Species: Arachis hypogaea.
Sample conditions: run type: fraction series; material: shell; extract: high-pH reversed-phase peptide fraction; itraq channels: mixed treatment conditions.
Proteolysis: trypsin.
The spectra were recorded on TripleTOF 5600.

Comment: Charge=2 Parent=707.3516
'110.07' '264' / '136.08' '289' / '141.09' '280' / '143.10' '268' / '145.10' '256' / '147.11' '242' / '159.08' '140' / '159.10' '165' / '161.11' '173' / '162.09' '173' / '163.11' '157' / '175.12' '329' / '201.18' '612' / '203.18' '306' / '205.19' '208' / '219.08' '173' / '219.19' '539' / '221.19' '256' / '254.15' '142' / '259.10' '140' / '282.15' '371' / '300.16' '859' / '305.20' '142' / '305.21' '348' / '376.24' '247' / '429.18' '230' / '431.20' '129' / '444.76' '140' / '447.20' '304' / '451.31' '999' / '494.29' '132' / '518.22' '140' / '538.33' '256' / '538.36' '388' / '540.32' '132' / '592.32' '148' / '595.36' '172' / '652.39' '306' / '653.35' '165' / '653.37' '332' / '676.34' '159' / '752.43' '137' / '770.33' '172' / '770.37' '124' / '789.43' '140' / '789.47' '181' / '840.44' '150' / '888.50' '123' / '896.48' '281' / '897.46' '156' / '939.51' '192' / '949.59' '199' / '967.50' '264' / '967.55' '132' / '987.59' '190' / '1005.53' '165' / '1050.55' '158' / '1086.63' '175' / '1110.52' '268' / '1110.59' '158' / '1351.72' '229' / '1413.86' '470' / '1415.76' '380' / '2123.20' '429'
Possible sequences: {"(ac)-GSLM(ox)AGWDSK(itraq8)": "very high, 99%"}
Modifications: acetylation on the N-terminus, oxidation on M4 and an iTRAQ 8-plex tag on K10
Calculated mass: 1412.6913 Da
Explained intensity: 27%
Backbone bonds with an ion: 6 of 9
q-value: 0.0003
Protein: Uncharacterized protein (Ahy_B06g086129, A0A444YWT5)
Species: Arachis hypogaea
Stretches of unproven order: G1-L3, G6-W7
Assigned peaks: b_3-H2O at 282.15 | b_3 at 300.16 | b_4-H2O at 429.18 | b_4 at 447.20 | y_1 at 451.31 | b_5 at 518.22 | y_2 at 538.36 | y_3 at 653.37 | y_5 at 896.48 | y_6 at 967.50 | y_7-CH4SO at 1050.55